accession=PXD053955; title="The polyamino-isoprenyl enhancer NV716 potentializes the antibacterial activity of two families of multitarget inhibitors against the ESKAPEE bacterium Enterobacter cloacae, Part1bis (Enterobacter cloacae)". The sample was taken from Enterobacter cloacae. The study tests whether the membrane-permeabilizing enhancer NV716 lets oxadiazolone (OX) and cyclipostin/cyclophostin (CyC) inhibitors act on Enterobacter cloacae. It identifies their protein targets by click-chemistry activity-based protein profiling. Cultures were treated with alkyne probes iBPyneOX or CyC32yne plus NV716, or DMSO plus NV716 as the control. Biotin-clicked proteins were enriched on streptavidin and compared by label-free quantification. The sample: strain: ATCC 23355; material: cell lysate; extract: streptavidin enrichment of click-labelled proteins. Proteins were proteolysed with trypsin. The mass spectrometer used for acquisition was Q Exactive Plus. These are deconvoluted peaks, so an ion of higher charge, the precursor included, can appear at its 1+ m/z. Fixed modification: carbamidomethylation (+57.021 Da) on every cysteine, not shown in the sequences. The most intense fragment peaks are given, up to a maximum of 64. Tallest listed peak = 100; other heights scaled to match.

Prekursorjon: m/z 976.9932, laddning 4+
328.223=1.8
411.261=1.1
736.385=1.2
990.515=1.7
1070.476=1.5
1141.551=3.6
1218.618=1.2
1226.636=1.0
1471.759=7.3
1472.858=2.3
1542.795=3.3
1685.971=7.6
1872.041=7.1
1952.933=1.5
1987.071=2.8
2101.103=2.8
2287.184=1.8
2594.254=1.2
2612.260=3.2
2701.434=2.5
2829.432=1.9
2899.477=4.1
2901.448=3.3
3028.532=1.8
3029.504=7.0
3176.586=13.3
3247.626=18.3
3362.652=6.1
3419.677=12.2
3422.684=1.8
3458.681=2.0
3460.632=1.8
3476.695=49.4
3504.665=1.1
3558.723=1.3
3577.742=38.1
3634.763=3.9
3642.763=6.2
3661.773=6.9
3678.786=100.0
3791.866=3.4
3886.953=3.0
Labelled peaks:
1472.858  y_13
1685.971  y_15
1872.041  y_17
1987.071  y_18
2101.103  y_19
2287.184  y_20
2829.432  y_24
3029.504  y_26
3176.586  y_27
3247.626  y_28
3362.652  y_29
3419.677  y_30
3476.695  y_31
3577.742  y_32
3678.786  y_33
3791.866  y_34
328.223  b_3
3458.681  y_31-H2O
3661.773  y_33-NH3
411.261  b_4-H2O
Possible peptides:
* LITTGGDAFEAEREQWNDAN(deam)NVLTLRPGVVIGYER 45%
* LITTGGDAFEAEREQWNDAN(deam)NVLTIRPGVVIGYER 45%
The sequence fits with Ile and with Leu.
Neutral mass: 3903.944 Da